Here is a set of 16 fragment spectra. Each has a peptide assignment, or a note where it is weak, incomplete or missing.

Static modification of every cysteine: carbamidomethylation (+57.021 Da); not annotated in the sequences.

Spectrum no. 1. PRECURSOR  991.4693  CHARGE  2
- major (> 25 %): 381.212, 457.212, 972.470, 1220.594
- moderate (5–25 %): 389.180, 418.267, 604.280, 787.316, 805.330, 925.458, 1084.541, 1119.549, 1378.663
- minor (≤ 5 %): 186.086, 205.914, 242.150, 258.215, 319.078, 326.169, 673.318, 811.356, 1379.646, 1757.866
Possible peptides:
1. [-17.0265]-QTLMFSATFPDSVQEAAR | 90%
Modifications: cyclisation to pyroglutamate on the N-terminus
Monoisotopic mass: 1980.9251 Da
Explained intensity: 68%
Assigned peaks:
- y9+, 972.470
- y10+ +F, 1119.549
- y11+ +T, 1220.594
- y13+ +SA, 1378.663
- b3+ +[-17.0265]-QTL, 326.169
- b4+ +M, 457.212
- b5+ +F, 604.280

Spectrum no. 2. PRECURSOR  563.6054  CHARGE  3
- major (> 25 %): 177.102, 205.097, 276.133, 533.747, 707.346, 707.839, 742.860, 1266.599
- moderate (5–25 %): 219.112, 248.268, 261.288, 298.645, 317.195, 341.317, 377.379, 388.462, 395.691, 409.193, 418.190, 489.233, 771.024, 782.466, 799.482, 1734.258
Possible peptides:
1. GFAFVTFESRDDAAR | 90%
Modifications: none
Monoisotopic mass: 1687.7954 Da
Explained intensity: 69%
Organism: Caenorhabditis elegans
Assigned peaks:
- y3+ +AAR, 317.195
- y7++, 395.691
- y9++ +FE, 533.747
- y11+ +VT, 1266.599
- y12++ +F, 707.346
- y13++ +A, 742.860
- b2+ +GF, 205.097
- b3+ +A, 276.133
- a2+, 177.102
- internal FA, 219.112

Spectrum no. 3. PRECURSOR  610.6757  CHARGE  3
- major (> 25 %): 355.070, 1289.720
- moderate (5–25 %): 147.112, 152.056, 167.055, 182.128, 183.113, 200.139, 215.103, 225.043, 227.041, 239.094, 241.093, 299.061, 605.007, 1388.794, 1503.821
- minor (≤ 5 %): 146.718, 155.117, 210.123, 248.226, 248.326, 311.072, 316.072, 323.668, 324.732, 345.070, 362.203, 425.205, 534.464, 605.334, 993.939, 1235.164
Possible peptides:
1. QVVDVPSFIVRLDSQK | 90%
Modifications: none
Monoisotopic mass: 1829.0047 Da
Explained intensity: 52%
Organism: Caenorhabditis elegans
Assigned peaks:
- y1+ +K, 147.112
- y3+ +SQ, 362.203
- y11+, 1289.720
- y12+ +V, 1388.794
- y13+ +D, 1503.821
- b2-H2O+, 210.123
- b4-NH3+, 425.205
- a2+, 200.139
- prec-NH3+++, 605.007
- internal VD, 215.103

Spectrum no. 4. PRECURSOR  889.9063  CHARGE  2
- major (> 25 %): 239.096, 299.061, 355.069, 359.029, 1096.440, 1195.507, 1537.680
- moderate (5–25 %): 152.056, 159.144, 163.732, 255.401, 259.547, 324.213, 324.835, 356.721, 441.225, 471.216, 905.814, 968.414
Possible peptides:
1. IQGGDIVEMQGDEMTR | 90%
Modifications: none
Monoisotopic mass: 1777.7975 Da
Explained intensity: 25%
Organism: Caenorhabditis elegans
Assigned peaks:
- y9+, 1096.440
- y10+ +V, 1195.507
- y14+, 1537.680
- b5+, 471.216

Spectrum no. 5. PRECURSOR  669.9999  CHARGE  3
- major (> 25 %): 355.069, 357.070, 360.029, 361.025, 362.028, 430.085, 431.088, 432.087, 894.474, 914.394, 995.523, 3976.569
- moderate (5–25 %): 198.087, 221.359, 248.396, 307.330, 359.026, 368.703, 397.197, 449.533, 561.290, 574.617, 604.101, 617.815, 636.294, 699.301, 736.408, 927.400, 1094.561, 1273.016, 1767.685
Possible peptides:
1. GHVFEESQVTGTPM[+15.9949]FVVK | 90%
Modifications: oxidation on M14
Monoisotopic mass: 2006.9772 Da
Explained intensity: 21%
Organism: Caenorhabditis elegans
Assigned peaks:
- y6+, 736.408
- y6++, 368.703
- y8+ +GT, 894.474
- y9+ +T, 995.523
- b6+, 699.301
- b8+ +SQ, 914.394

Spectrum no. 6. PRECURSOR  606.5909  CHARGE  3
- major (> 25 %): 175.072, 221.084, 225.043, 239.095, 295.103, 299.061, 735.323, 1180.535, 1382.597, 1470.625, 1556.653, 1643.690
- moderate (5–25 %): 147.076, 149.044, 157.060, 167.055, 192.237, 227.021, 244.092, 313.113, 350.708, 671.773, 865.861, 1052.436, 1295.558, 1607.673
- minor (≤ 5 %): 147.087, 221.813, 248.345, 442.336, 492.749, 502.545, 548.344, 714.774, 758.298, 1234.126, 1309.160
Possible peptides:
1. SSSSSSDSSEERECRK | 90%
Modifications: only the fixed ones
Monoisotopic mass: 1816.7493 Da
Explained intensity: 44%
Organism: Caenorhabditis elegans
Assigned peaks:
- y9+, 1180.535
- y10+ +D, 1295.558
- y11+ +S, 1382.597
- y12++ +S, 735.323
- y13+ +S, 1556.653
- y14+ +S, 1643.690
- y15++ +S, 865.861
- b2+ +SS, 175.072
- b2-H2O+, 157.060
- b3-H2O+, 244.092
- a2+, 147.076

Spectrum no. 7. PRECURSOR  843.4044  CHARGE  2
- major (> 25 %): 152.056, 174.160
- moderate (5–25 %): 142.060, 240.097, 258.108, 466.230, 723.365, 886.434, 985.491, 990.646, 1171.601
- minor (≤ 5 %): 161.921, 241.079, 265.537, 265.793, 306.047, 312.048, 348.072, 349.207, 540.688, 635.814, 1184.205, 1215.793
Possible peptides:
1. EQEQSVVYGSIDFGK | 90%
Modifications: none
Monoisotopic mass: 1684.7944 Da
Explained intensity: 31%
Organism: Caenorhabditis elegans
Assigned peaks:
- y4+, 466.230
- y7+ +GSI, 723.365
- y8+ +Y, 886.434
- y9+ +V, 985.491
- y11+ +SV, 1171.601
- b2+ +EQ, 258.108
- b2-H2O+, 240.097
- b2-NH3+, 241.079

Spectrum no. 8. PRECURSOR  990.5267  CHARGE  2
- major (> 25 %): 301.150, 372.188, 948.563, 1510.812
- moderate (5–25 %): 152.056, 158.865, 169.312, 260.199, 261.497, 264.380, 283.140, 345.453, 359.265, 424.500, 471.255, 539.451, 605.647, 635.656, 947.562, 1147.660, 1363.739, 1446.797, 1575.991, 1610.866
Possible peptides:
1. ATQAVM[+15.9949]TNSLFLDNVVLK | 90%
Modifications: oxidation on M6
Monoisotopic mass: 1979.0398 Da
Explained intensity: 55%
Organism: Caenorhabditis elegans
Assigned peaks:
- y2+ +LK, 260.199
- y3+ +V, 359.265
- y8+, 947.562
- b3+ +ATQ, 301.150
- b4+ +A, 372.188
- b5+ +V, 471.255
- b3-H2O+, 283.140
- y8+ iso1, 948.563

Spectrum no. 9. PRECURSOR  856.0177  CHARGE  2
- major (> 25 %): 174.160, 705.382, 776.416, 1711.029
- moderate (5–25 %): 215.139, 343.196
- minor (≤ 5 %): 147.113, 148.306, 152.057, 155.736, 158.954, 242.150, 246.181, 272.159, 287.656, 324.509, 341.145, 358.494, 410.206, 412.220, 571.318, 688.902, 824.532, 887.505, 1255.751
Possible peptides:
1. LTGALFQRPPLISAVK | 90%
Modifications: none
Monoisotopic mass: 1710.0192 Da
Explained intensity: 39%
Organism: Caenorhabditis elegans
Assigned peaks:
- y1+ +K, 147.113
- y2+ +V, 246.181
- y8+, 824.532
- y11+ +FQR, 1255.751
- b2+ +LT, 215.139
- b3+ +G, 272.159
- b4+ +A, 343.196
- b8+, 887.505
- b13-H2O++, 688.902
- prec+, 1711.029

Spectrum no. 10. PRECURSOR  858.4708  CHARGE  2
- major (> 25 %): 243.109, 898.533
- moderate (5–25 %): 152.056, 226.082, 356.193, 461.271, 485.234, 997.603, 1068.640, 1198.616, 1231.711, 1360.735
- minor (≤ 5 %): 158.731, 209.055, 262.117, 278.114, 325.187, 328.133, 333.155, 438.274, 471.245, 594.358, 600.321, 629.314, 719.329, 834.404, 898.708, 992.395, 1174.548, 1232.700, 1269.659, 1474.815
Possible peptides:
1. NQLEYAVPGGLIGVGTK | 90%
Modifications: none
Monoisotopic mass: 1714.9254 Da
Explained intensity: 76%
Organism: Caenorhabditis elegans
Assigned peaks:
- y5+, 461.271
- y10+, 898.533
- y11+ +V, 997.603
- y12+ +A, 1068.640
- y13+ +Y, 1231.711
- y14+ +E, 1360.735
- b2+ +NQ, 243.109
- b3+ +L, 356.193
- b4+ +E, 485.234
- b6+ +YA, 719.329
- b2-NH3+, 226.082
- internal AVPG, 325.187
- internal PGGLI, 438.274

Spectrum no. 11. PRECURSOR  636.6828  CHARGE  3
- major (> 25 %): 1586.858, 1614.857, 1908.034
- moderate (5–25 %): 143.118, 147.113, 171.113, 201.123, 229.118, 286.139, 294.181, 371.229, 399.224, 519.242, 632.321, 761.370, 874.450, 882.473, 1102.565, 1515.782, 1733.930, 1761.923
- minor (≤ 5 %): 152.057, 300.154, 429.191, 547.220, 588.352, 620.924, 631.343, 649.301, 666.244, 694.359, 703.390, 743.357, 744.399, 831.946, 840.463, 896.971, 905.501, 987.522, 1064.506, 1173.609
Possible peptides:
1. VEDFLERRLQTQVFK | 90%
Modifications: none
Monoisotopic mass: 1907.0265 Da
Explained intensity: 63%
Organism: Caenorhabditis elegans
Assigned peaks:
- y1+ +K, 147.113
- y2+ +F, 294.181
- y9++, 588.352
- y13++, 840.463
- b2+ +VE, 229.118
- b12+, 1515.782
- b13+ +V, 1614.857
- b14+ +F, 1761.923
- y13-NH3++, 831.946
- a2+, 201.123
- a13+, 1586.858
- a14+, 1733.930
- prec+, 1908.034

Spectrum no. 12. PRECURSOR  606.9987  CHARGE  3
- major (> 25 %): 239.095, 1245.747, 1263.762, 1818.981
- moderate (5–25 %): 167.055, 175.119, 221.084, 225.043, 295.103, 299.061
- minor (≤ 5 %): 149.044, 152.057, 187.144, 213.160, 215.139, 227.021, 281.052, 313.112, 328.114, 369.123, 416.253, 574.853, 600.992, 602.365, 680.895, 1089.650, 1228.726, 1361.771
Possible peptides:
1. [-17.0265]-QDTLDPALLRPGRLDR | 60%
2. anything else | 40%
Assigned peaks:
- y1+ +R, 175.119
- y11+, 1263.762
- b3+ +[-17.0265]-QDT, 328.114
- y10-H2O++, 574.853
- y11-H2O+, 1245.747
- y12-NH3+, 1361.771
- y12-H2O++, 680.895
- prec-H2O+++, 600.992
- prec+, 1818.981
- internal TL-CO, 187.144
- internal TL, 215.139

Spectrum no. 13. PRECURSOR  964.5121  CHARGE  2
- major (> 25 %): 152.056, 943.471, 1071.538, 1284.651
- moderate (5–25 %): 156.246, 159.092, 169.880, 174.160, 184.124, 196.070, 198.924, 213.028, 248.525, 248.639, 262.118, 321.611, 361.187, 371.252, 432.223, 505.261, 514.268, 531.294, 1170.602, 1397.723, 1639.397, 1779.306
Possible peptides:
1. FNVAVINVGAPAGGMNAAVR | 90%
Modifications: none
Monoisotopic mass: 1927.0098 Da
Explained intensity: 66%
Organism: Caenorhabditis elegans
Assigned peaks:
- y10+, 943.471
- y12+ +GA, 1071.538
- y13+ +V, 1170.602
- y14+ +N, 1284.651
- y15+ +I, 1397.723
- b2+ +FN, 262.118
- b3+ +V, 361.187
- b4+ +A, 432.223
- b5+ +V, 531.294
- b5-NH3+, 514.268

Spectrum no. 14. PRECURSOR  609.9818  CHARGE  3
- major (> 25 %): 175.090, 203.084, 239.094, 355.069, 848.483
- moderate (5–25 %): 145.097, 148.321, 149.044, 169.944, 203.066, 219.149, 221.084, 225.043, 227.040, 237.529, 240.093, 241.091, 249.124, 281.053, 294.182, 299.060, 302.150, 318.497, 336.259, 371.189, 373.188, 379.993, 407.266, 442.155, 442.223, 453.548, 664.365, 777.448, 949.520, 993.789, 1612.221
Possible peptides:
1. MAATFVGNSTAIQELFK | 90%
Modifications: none
Monoisotopic mass: 1826.9237 Da
Explained intensity: 40%
Assigned peaks:
- y2+ +FK, 294.182
- y3+ +L, 407.266
- y5+ +QE, 664.365
- y6+ +I, 777.448
- y7+ +A, 848.483
- y8+ +T, 949.520
- b2+ +MA, 203.084
- a2+, 175.090
- internal IQE, 371.189

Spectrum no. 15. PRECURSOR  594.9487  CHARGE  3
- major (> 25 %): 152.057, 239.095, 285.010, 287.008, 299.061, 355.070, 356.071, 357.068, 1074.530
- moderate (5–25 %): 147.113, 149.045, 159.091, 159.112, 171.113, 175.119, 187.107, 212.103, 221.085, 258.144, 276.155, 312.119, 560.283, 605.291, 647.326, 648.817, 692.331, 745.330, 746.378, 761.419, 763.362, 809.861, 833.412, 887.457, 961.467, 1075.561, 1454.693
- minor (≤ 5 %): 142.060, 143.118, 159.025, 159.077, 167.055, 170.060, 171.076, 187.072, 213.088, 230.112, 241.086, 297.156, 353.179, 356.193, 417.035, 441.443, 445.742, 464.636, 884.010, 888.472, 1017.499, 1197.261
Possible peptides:
1. QEAASSFGDDRMLVEK | 99%
Modifications: none
Monoisotopic mass: 1781.8254 Da
Explained intensity: 15%
Organism: Caenorhabditis elegans
Assigned peaks:
- y1+ +K, 147.113
- y2+ +E, 276.155
- y7++, 445.742
- y11++, 648.817
- y12++ +S, 692.331
- y13+ +A, 1454.693
- y14++ +A, 763.362
- y2-H2O+, 258.144
- b3-NH3+, 312.119
- b15-H2O++, 809.861
- a2+, 230.112

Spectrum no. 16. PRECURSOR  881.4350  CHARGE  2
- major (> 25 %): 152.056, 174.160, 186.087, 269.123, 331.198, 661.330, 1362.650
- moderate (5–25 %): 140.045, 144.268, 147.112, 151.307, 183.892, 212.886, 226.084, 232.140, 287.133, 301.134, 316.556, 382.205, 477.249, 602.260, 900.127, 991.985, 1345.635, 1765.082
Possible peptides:
1. NATLGGTCLNVGCIPSK | 90%
Modifications: only the fixed ones
Monoisotopic mass: 1760.8549 Da
Explained intensity: 57%
Organism: Caenorhabditis elegans
Assigned peaks:
- y1+ +K, 147.112
- y3+ +PS, 331.198
- y6+ +GCI, 661.330
- y13+, 1362.650
- b2+ +NA, 186.087
- b3+ +T, 287.133
- y13-NH3+, 1345.635
- b3-H2O+, 269.123
- b4-H2O+, 382.205

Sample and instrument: This one is from Caenorhabditis elegans. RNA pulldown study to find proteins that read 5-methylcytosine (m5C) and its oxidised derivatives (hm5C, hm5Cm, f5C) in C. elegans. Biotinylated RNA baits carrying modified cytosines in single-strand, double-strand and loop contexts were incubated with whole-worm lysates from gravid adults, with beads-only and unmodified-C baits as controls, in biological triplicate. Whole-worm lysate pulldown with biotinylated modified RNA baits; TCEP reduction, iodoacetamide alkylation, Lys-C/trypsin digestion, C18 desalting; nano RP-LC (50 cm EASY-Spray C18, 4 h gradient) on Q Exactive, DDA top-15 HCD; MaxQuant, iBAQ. The proteins had been digested by trypsin. The instrument used was Q Exactive. Peaks come from MaxQuant's processed lists, in which most multiply charged fragments are given as 1+.